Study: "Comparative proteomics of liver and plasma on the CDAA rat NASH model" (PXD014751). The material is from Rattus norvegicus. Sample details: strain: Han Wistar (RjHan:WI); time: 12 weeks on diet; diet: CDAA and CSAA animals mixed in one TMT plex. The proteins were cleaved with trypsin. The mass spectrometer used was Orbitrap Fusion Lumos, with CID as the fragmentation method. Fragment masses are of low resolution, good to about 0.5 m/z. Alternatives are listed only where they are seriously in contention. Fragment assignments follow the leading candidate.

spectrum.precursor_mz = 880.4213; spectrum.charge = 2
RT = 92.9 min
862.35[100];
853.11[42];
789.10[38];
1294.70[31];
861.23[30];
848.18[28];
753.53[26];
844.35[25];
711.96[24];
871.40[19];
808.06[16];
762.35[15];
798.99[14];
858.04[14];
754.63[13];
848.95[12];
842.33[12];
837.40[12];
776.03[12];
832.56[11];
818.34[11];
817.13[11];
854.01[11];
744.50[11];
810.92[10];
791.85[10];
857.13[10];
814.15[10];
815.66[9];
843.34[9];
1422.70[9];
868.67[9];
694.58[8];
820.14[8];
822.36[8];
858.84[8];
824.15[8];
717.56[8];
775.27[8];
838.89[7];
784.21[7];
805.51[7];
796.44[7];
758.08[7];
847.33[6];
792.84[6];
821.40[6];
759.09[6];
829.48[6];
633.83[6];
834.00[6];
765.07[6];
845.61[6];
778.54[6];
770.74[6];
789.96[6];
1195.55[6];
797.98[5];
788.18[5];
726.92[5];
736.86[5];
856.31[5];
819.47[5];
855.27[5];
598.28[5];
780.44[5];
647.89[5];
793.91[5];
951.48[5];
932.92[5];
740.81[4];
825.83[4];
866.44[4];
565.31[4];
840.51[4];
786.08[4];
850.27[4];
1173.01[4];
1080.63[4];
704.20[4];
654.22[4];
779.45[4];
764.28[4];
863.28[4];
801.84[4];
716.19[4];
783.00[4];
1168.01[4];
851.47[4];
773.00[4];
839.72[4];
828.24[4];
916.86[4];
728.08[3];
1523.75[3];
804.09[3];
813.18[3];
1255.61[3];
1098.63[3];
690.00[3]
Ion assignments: {"b10++": 711.96, "b11++": 762.35, "b12-H2O++": 789.10, "b5-NH3": 805.51, "b5": 822.36, "parent-H2O++": 871.40, "b6": 951.48, "b7": 1080.63, "y11 or b9": 1294.70, "b10": 1422.70, "b11": 1523.75}
ID: [TMT6plex]-HVVQEEEDVQTAM[Oxidation]
Reliability: 95%
Could also be: none
Chemical formula: C70[13C]4H119N18[15N]O28S; Calculated monoisotopic mass: 1758.8297 Da; Share of listed intensity explained: 17%; Cleavages seen: 5 of 12; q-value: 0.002; Organism: Rattus norvegicus; Precursor neutral mass: 1758.828 Da; Peptide ends: one end was not made by the enzyme; Stretches of unproven order: H1-E5, D8-Q10, A12-M13